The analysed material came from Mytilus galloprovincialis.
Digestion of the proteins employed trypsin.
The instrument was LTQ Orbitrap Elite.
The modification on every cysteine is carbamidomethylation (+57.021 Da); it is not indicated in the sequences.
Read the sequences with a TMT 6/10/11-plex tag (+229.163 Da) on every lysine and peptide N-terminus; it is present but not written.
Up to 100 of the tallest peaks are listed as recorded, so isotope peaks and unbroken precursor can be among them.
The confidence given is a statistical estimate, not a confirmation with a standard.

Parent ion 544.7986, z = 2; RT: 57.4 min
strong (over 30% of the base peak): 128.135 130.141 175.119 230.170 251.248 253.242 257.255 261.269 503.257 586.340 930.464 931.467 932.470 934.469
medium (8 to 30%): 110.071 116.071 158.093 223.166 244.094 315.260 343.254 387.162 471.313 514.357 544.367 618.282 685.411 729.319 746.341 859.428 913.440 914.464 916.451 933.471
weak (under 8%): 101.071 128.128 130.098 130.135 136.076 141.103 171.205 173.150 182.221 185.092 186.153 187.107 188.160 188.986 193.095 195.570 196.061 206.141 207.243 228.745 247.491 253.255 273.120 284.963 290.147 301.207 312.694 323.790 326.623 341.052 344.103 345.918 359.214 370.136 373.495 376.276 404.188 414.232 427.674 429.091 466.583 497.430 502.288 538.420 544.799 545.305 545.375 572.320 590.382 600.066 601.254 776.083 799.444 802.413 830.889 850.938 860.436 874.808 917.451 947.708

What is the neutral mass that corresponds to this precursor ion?
M = (m/z − 1.00728) × 2 = 1087.583 Da.

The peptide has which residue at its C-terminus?
R = arginine.

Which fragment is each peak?
y1 +R 175.119
y2 +D 290.147
y3 +N 404.188
y4 +V 503.257
y5 +D 618.282
y6 +Q 746.341
b1 +L 343.254
b2 +Q 471.313
b3 +D 586.340
b4 +V 685.411
b5 +N 799.444
y1-NH3 158.093
y2-NH3 273.120
y3-NH3 387.162
y5-NH3 601.254
y6-NH3 729.319
a1 315.260
prec^2 544.799
Imm-Q 101.071
intact tag 230.170
tag reporter 128.128
tag reporter 128.135
tag reporter 130.135
tag reporter 130.141

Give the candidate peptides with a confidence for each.
LQDVNDR
Probability correct: 99%
Other candidates: nothing close

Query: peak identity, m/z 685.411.
Ion: b4. m/z: 685.411. Corresponds to the first 4 residues (LQDV), charge 1+.

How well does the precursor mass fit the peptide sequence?
The theoretical m/z is 544.7985, which gives an error of +0.2 ppm.

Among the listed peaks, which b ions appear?
b1, b2, b3, b4 and b5.